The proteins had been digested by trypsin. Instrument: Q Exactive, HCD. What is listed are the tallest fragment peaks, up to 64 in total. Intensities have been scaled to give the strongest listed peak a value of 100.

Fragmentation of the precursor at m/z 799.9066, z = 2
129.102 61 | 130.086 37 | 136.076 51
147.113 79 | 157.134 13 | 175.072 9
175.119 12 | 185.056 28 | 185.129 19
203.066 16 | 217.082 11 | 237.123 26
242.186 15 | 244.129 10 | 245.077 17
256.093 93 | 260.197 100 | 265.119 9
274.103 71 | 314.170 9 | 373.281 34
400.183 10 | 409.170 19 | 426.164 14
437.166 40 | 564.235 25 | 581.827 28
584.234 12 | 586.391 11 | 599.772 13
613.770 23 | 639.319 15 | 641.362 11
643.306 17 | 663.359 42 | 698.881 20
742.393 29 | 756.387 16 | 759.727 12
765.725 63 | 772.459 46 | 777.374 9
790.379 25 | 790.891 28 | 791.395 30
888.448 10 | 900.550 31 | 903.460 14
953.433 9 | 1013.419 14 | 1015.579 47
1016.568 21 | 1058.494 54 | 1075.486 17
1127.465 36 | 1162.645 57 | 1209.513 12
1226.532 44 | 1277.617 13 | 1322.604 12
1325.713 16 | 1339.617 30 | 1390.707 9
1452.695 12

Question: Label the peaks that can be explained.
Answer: 147.113 -> y1; 260.197 -> y2; 373.281 -> y3; 586.391 -> y5; 772.459 -> y7; 900.550 -> y8; 1015.579 -> y9; 1162.645 -> y10; 581.827 -> y10(2+); 1325.713 -> y11; 663.359 -> y11(2+); 698.881 -> y12(2+); 742.393 -> y13(2+); 203.066 -> b2; 274.103 -> b3; 437.166 -> b4; 584.234 -> b5; 1013.419 -> b9; 1127.465 -> b10; 564.235 -> b10(2+); 1226.532 -> b11; 613.770 -> b11(2+); 1339.617 -> b12; 1452.695 -> b13; 129.102 -> y1-H2O; 130.086 -> y1-NH3; 242.186 -> y2-H2O; 185.056 -> b2-H2O; 256.093 -> b3-H2O; 1209.513 -> b11-NH3; 175.072 -> a2; 409.170 -> a4; 791.395 -> prec-NH3(2+); 244.129 -> int. DK; 400.183 -> int. GENV; 426.164 -> int. YFD; 136.076 -> immonium Y

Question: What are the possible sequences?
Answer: DSAYFDKGENVIIK
Posterior probability: 0.99

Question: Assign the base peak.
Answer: m/z 260.197 is due to y2, that is, the last 2 residues (IK), charge 1+.

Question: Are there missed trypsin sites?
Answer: Missed cleavage count: 1; located after K7.

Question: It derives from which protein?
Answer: non-specific serine/threonine protein kinase (PSYICH_LOCUS4557, A0A9P0CR31), residues 7706 to 7719.